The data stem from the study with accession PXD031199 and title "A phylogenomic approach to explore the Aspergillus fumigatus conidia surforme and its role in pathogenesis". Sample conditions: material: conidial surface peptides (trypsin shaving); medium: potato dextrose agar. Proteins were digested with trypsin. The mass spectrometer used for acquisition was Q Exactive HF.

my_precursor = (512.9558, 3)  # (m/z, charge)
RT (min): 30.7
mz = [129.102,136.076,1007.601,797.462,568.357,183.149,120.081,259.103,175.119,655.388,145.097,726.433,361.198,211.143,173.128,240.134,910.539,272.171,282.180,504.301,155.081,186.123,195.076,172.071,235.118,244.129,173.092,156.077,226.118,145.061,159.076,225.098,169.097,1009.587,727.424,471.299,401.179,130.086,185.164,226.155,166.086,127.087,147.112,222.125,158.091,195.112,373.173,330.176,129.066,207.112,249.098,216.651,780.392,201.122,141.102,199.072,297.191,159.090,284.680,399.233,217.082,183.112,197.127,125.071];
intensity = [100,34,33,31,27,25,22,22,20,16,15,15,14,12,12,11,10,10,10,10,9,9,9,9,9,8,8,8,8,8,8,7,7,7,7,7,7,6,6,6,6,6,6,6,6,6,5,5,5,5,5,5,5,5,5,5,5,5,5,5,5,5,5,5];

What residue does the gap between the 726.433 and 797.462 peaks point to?
gap=71.029; residue=alanine (A); residue mass=71.037

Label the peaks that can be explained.
y1 +R = 175.12 | y2 +P = 272.17 | y4 +AK = 471.30 | y5 +P = 568.36 | y5^2+ = 284.68 | y6 +S = 655.39 | y7 +A = 726.43 | y8 +A = 797.46 | y8^2+ = 399.23 | y9 +L = 910.54 | y10 +P = 1007.60 | y10^2+ = 504.30 | b2 +AT = 173.09 | y1-NH3 = 158.09 | b2-H2O = 155.08 | a2 = 145.10 | int(SGN) = 259.10 | int(PLA) = 282.18 | int(PAK) = 297.19

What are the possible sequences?
ATSGNVPLAASPAKPR
P(correct): 0.99

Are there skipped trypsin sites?
No missed sites.

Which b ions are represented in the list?
b2.